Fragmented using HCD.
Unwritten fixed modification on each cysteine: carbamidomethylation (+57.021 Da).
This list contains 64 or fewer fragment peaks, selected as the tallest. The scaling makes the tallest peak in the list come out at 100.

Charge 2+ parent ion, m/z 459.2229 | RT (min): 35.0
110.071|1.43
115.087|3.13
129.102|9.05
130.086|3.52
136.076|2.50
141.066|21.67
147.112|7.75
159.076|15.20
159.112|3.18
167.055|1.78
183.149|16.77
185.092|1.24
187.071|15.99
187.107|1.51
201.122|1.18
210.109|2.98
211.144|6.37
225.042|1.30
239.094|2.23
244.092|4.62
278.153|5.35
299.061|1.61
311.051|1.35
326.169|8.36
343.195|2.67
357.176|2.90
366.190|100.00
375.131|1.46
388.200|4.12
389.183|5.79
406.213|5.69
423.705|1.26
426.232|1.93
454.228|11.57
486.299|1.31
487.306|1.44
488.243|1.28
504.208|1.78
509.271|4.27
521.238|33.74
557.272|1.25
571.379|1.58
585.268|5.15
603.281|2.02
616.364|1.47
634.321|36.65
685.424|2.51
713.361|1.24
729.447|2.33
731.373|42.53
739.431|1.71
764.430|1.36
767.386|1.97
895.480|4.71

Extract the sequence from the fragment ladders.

A neutral mass of 916.431 Da follows from the precursor at m/z 459.2229 with charge 2+.

y series, C-terminal end first, starting from the mass of water plus a proton (19.018):
y1 147.112: +128.094 = K
y2 278.153: +131.041 = M
y3 406.213: +128.060 = Q
y4 521.238: +115.025 = D
y5 634.321: +113.083 = L/I
y6 731.373: +97.052 = P
Final y -> MH+: 186.07 = maybe W, or A + D, or E + G; order not shown

Reading, N- to C-terminus: {186.07}PLDQMK (unresolved stretches are given as masses). I and L are not distinguished.

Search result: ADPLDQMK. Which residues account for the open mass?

The gap of 186.07 is AD, calculated 186.064.
Peptide mass: 916.432 Da (calculated).

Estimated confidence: almost certain
Annotation: 147.112 = y_1 | 278.153 = y_2 | 406.213 = y_3 | 521.238 = y_4 | 634.321 = y_5 | 731.373 = y_6 | 366.190 = y_6++ | 423.705 = y_7++ | 187.071 = b_2 | 129.102 = y_1-H2O | 130.086 = y_1-NH3 | 388.200 = y_3-H2O | 389.183 = y_3-NH3 | 504.208 = y_4-NH3 | 713.361 = y_6-H2O | 159.076 = a_2 | 183.149 = int(PL-CO) | 211.144 = int(PL) | 244.092 = int(DQ) | 326.169 = int(DPL) | 357.176 = int(LDQ) | 375.131 = int(DQM) | 454.228 = int(PLDQ) | 585.268 = int(PLDQM)